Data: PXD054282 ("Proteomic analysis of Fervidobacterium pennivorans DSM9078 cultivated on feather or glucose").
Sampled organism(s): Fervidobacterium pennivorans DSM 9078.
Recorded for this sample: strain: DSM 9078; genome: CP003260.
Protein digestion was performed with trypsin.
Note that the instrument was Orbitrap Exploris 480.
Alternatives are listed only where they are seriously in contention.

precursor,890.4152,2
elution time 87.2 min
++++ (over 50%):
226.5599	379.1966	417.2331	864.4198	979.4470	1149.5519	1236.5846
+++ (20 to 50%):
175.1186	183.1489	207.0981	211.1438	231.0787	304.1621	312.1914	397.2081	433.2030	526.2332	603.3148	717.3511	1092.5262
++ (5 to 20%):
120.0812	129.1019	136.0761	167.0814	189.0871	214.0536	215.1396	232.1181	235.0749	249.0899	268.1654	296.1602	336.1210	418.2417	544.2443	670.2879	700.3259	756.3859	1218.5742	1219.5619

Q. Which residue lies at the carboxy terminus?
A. R (arginine).

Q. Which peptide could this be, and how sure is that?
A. (-17.03)-QAITM(+15.99)SGLDFNGIEER, confident, 99%

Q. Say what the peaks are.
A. [(120.0812, "Imm-F"), (175.1186, "y1"), (215.1396, "int(IT)"), (231.0787, "int(TM(+15.99)-H2O)"), (235.0749, "int(M(+15.99)S)"), (249.0899, "int(TM(+15.99))"), (268.1654, "a3"), (296.1602, "b3"), (304.1621, "y2"), (336.1210, "int(TM(+15.99)S)"), (379.1966, "b4-H2O"), (397.2081, "b4"), (433.2030, "y3"), (526.2332, "b5-H2O"), (544.2443, "b5"), (603.3148, "y5"), (670.2879, "b7-H2O"), (700.3259, "y6-NH3"), (717.3511, "y6"), (864.4198, "y7"), (979.4470, "y8"), (1092.5262, "y9"), (1149.5519, "y10"), (1218.5742, "y11-H2O"), (1219.5619, "y11-NH3"), (1236.5846, "y11")]

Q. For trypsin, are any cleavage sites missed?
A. No missed cleavages.

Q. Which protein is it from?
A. 3-oxoacyl-[acyl-carrier-protein] synthase 2 (Ferpe_0891, H9UBW0), residues 83 to 98.